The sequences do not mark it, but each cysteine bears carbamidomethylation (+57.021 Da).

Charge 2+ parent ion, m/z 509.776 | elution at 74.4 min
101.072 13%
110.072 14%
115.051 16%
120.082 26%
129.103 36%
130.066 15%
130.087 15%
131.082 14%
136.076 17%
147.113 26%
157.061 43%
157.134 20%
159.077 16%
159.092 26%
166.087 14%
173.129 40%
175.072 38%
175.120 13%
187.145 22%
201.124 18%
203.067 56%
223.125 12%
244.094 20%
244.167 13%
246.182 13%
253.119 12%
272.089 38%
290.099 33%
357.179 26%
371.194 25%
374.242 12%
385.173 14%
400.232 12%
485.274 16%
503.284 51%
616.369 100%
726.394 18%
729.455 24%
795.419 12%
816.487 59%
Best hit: SDSLIEQVK
How sure: near certain
Modified residues: none
Elemental formula: C43H75N11O17
Cleavages seen: 7 of 8
Neutral mass: 1017.537 Da
Termini: one end was not made by the enzyme
Peak labels:
* 101.072 = imm. Q
* 129.103 = y1-H2O
* 130.087 = y1-NH3
* 147.113 = y1
* 173.129 = SL-CO internal
* 175.072 = a2
* 201.124 = SL internal
* 203.067 = b2
* 246.182 = y2
* 272.089 = b3-H2O
* 290.099 = b3
* 357.179 = EQV internal
* 371.194 = IEQ internal
* 374.242 = y3
* 385.173 = b4-H2O
* 400.232 = y7-NH3++
* 485.274 = y4-H2O
* 503.284 = y4
* 616.369 = y5
* 729.455 = y6
* 816.487 = y7

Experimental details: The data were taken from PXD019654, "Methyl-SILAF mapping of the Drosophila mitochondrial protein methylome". Sampled organism(s): Drosophila melanogaster. The digesting enzyme was trypsin. Fragmented using HCD.